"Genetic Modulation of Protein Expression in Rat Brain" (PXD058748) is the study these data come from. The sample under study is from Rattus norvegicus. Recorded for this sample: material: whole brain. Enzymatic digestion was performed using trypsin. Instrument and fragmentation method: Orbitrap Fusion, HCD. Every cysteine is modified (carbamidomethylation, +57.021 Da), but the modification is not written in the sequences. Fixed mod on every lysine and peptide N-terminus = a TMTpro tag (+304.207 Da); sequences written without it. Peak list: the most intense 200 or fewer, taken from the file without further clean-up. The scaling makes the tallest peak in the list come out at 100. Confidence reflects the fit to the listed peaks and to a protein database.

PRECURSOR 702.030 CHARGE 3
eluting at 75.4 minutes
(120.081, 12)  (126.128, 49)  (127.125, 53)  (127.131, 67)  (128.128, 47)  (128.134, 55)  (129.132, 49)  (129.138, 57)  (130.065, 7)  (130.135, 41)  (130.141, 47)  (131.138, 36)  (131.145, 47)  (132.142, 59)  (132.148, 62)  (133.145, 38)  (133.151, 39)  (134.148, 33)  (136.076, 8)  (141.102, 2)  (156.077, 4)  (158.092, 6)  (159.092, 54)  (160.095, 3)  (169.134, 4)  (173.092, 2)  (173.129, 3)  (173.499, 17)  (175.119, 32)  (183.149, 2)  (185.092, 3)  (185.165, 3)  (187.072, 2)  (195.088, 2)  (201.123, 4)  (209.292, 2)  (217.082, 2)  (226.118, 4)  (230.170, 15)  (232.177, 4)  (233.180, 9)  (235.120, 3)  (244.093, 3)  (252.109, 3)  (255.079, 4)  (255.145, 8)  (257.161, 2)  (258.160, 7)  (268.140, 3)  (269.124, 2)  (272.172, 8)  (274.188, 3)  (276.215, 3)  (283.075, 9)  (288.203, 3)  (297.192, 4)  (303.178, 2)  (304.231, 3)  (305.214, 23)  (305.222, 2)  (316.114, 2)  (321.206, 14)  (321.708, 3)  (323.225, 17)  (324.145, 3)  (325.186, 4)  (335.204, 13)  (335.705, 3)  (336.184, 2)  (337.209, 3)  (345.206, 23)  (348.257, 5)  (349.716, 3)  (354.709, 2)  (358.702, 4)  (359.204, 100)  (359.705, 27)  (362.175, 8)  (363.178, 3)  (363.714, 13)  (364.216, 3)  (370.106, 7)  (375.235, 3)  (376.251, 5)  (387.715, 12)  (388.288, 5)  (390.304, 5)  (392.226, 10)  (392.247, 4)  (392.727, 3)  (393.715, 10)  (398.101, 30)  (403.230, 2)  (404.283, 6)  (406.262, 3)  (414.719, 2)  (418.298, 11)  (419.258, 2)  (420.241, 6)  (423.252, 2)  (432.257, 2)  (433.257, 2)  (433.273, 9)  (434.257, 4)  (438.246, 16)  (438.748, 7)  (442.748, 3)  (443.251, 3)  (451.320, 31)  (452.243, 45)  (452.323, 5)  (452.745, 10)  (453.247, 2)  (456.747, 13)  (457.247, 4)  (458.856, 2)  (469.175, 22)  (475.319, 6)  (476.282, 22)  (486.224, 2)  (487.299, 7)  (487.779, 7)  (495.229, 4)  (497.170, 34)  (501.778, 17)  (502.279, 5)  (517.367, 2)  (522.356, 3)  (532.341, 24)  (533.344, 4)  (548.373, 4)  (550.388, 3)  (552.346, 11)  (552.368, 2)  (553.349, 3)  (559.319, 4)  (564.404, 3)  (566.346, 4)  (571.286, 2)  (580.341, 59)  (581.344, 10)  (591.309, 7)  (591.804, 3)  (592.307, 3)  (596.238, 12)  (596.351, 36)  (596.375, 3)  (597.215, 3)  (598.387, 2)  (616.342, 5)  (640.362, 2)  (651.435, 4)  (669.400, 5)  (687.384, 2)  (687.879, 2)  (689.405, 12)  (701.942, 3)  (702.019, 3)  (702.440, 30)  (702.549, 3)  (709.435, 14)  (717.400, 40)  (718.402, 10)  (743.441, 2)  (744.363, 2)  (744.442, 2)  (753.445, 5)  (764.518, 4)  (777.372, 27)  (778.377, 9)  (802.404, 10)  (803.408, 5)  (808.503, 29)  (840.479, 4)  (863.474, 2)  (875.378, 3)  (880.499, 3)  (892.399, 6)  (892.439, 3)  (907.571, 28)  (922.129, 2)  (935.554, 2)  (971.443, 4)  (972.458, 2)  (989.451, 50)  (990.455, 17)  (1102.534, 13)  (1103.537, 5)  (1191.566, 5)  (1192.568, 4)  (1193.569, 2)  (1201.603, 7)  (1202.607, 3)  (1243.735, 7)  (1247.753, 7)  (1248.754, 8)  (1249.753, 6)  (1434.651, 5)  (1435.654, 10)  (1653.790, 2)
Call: AGFHWVIPDGEDTTVR
Conf.: 99%
Modifications: only the fixed ones
Share of listed intensity explained: 62%
Taxon: Rattus norvegicus
Stretches of unproven order: G10-E11
Ions assigned: 175.119 (y1), 274.188 (y2), 375.235 (y3), 476.282 (y4), 591.309 (y5), 777.372 (y7), 892.399 (y8), 989.451 (y9), 495.229 (y9^2), 1102.534 (y10), 1201.603 (y11), 376.251 (b1), 433.273 (b2), 580.341 (b3), 717.400 (b4), 359.204 (b4^2), 452.243 (b5^2), 501.778 (b6^2), 158.092 (y1-NH3), 257.161 (y2-NH3), 875.378 (y8-NH3), 971.443 (y9-H2O), 486.224 (y9-H2O^2), 1653.790 (y14-H2O), 348.257 (a1), 552.346 (a3), 689.405 (a4), 173.129 (internal-TV-CO), 187.072 (internal-GE), 201.123 (internal-TV), 217.082 (internal-DT), 324.145 (internal-HW), 120.081 (immonium F), 159.092 (immonium W), 305.214 (whole tag), 126.128 (reporter), 127.125 (reporter), 127.131 (reporter), 128.128 (reporter), 128.134 (reporter), 129.132 (reporter), 129.138 (reporter), 130.135 (reporter), 130.141 (reporter), 131.138 (reporter), 131.145 (reporter), 132.142 (reporter), 132.148 (reporter), 133.145 (reporter), 133.151 (reporter), 134.148 (reporter), 160.095 (immonium W 13C), 359.705 (b4^2 13C), 452.745 (b5^2 13C), 453.247 (b5^2 13C2), 502.279 (b6^2 13C), 553.349 (a3 13C), 581.344 (b3 13C), 592.307 (y5 13C), 718.402 (b4 13C), 778.377 (y7 13C), 990.455 (y9 13C), 1103.537 (y10 13C), 1202.607 (y11 13C)